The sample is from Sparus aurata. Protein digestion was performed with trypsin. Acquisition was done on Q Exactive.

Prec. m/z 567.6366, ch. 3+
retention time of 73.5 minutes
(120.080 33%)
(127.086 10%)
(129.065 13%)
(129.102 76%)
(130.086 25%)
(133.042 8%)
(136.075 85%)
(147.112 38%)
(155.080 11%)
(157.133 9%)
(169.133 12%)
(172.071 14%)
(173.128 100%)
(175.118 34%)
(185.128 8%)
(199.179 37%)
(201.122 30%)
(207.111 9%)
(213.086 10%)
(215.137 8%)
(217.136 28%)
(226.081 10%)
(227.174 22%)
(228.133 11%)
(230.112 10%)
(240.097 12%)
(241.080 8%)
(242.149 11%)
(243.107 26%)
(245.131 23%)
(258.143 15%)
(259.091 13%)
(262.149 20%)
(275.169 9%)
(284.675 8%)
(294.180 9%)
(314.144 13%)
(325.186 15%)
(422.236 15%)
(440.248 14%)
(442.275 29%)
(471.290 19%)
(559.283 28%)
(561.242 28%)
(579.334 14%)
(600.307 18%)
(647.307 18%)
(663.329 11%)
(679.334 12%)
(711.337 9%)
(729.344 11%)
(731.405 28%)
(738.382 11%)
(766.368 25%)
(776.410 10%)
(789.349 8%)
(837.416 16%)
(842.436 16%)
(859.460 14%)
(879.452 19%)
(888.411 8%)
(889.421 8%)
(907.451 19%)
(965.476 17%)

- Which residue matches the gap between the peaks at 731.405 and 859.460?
  With a residue mass of 128.059, glutamine (Q) matches the gap of 128.055.

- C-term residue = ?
  That is lysine (K).

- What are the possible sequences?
  NGAALTNSIQYPPVQK - secure, 99%

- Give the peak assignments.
  y1 = 147.112; y2 = 275.169; y4 = 471.290; y5^2 = 284.675; y6 = 731.405; y7 = 859.460; b2 = 172.071; b3 = 243.107; b4 = 314.144; b8 = 729.344; b9 = 842.436; y1-H2O = 129.102; y1-NH3 = 130.086; y2-NH3 = 258.143; b3-NH3 = 226.081; b8-H2O = 711.337; internal PPV = 294.180; internal PVQ = 325.186; internal PPVQ = 422.236; imm Y = 136.075

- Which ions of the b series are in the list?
  b2, b3, b4, b8 and b9.

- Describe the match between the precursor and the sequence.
  The error is -0.8 ppm, given a calculated m/z of 567.6371.